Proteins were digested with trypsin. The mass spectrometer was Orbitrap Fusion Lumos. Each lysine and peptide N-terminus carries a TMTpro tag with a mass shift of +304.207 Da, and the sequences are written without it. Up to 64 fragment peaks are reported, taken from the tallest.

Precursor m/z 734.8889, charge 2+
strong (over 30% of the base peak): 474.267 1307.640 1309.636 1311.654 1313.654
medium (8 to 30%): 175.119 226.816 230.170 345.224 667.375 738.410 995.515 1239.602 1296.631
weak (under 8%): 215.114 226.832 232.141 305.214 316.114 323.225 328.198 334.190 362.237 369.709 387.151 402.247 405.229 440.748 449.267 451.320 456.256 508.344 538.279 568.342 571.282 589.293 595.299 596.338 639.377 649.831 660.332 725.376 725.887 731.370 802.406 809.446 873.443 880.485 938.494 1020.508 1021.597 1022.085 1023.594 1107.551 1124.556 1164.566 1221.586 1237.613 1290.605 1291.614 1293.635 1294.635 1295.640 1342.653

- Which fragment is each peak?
  175.119: y1 +R
232.141: y2 +G
345.224: y3 +L
474.267: y4 +E
589.293: y5 +D
660.332: y6 +A
731.370: y7 +A
802.406: y8 +A
873.443: y9 +A
1020.508: y10 +F
1107.551: y11 +S
362.237: b1 +G
449.267: b2 +S
596.338: b3 +F
667.375: b4 +A
738.410: b5 +A
809.446: b6 +A
880.485: b7 +A
995.515: b8 +D
1124.556: b9 +E
215.114: y2-NH3
328.198: y3-NH3
456.256: y4-H2O
571.282: y5-H2O
568.342: a3
639.377: a4
725.887: p-H2O^2+
316.114: int ADE
387.151: int AADE
305.214: intact tag

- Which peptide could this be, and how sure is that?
  GSFAAAADELGR (0.99)

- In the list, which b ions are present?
  b1, b2, b3, b4, b5, b6, b7, b8 and b9.